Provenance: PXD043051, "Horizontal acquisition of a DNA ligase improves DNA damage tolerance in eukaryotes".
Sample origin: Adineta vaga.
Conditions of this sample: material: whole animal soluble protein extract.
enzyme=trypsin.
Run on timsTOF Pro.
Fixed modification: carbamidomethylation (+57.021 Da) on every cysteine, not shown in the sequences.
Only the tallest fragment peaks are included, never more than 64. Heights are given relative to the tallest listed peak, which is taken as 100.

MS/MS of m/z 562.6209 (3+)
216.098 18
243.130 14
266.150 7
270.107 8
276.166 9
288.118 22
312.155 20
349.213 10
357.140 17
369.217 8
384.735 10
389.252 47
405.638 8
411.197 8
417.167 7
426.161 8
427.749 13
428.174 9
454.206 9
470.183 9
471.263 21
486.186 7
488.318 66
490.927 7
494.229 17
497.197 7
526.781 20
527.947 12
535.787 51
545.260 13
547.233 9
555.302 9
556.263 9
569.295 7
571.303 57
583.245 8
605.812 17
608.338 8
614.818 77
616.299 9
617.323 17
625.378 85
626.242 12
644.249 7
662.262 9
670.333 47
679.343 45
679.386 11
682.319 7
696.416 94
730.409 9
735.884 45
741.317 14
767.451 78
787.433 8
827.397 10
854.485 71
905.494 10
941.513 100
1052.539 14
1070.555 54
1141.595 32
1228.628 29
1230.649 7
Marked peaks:
276.166,y2 +TR
389.252,y3 +L
488.318,y4 +V
625.378,y5 +H
696.416,y6 +A
767.451,y7 +A
854.485,y8 +S
427.749,y8++
941.513,y9 +S
471.263,y9++
1070.555,y10 +E
535.787,y10++
1141.595,y11 +A
571.303,y11++
1228.628,y12 +S
614.818,y12++
679.343,y13++ +E
735.884,y14++ +I
490.927,y14+++
216.098,b2 +SQ
545.260,b5 +IES
616.299,b6 +A
679.386,y6-NH3
1052.539,y10-H2O
526.781,y10-H2O++
605.812,y12-H2O++
670.333,y13-H2O++
312.155,b3-NH3
270.107,internal ESA-H2O
288.118,internal ESA
Interpretation: SQIESAESSAAHVLTR (prob. 99%)
Mods: none | Chemical formula: C69H116N22O27 | Monoisotopic mass: 1684.8380 Da | Explained intensity: 78% | Bonds covered: 13 of 15 | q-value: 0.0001 | Stretches of unproven order: S1-Q2, T15-R16